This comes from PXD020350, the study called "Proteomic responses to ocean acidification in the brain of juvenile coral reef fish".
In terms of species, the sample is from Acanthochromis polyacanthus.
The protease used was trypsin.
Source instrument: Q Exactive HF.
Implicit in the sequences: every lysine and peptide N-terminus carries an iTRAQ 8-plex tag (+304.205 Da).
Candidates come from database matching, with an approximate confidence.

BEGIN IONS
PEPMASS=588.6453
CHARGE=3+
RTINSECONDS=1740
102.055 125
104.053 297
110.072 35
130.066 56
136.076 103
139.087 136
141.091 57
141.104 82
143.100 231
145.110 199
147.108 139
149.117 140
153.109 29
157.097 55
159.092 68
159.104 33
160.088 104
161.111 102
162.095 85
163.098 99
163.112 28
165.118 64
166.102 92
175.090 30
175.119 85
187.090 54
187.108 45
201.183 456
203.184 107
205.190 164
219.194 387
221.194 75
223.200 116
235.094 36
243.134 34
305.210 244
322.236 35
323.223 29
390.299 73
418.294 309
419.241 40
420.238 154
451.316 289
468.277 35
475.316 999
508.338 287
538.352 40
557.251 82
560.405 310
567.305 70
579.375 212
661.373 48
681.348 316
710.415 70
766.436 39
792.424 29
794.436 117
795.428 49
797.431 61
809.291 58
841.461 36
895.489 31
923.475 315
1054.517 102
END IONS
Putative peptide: DFNLEMMAGK
Conf.: 99%
Competing matches: none
Mods: only the fixed ones
Molecular formula: C63[13C]14H126N18[15N]2O22S2
Calculated monoisotopic mass: 1762.9207 Da
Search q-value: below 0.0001
Measured neutral mass: 1762.914 Da
Peak labels: 681.348 b_3, 923.475 b_5, 104.053 imm(M), 451.316 y_1, 508.338 y_2, 305.210 intact tag, 579.375 y_3, 420.238 b_1, 102.055 imm(E), 794.436 b_4, 1054.517 b_6, 710.415 y_4, 567.305 b_2, 766.436 a_4, 841.461 y_5